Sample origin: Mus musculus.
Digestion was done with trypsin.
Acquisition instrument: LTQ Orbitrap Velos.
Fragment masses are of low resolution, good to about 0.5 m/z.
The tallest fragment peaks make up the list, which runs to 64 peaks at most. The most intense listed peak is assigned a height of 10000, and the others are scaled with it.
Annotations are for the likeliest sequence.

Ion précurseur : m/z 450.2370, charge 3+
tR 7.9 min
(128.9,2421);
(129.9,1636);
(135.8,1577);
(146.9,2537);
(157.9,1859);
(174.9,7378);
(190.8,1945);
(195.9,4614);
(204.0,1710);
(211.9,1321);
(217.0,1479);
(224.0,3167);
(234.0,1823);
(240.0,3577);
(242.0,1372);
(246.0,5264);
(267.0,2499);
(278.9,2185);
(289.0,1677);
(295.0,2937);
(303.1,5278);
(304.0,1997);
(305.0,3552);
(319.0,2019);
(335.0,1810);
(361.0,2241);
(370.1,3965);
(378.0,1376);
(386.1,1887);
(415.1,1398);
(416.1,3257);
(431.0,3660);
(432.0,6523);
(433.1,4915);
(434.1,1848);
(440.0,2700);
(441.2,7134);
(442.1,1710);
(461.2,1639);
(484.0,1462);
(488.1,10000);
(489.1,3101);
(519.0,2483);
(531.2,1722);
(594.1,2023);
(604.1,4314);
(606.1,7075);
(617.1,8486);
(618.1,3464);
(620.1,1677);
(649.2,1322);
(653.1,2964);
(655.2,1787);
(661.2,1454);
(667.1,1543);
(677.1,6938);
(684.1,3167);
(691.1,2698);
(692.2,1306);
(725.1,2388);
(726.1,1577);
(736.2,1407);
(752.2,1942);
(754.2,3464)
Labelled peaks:
y1 +R 174.9
y2 +Q 303.1
y3 +Q 431.0
y4 +G 488.1
y5 +E 617.1
b2 +KL 242.0
b3 +Q 370.1
b4 +A 441.2
b5 +Y 604.1
y1-NH3 157.9
b2-H2O 224.0
imm. Y 135.8
b4 iso1 442.1
y4 iso1 489.1
y5 iso1 618.1
Putative IDs:
* KLQAYQEGQQR 99%
Modified residues: none | Monoisotopic mass: 1347.6895 Da | Error: -0.3 ppm | Matched intensity: 35% | Bonds covered: 9 of 10 | Protein: Rootletin (Crocc, Q8CJ40) | Location: 160-170 | Taxon: Mus musculus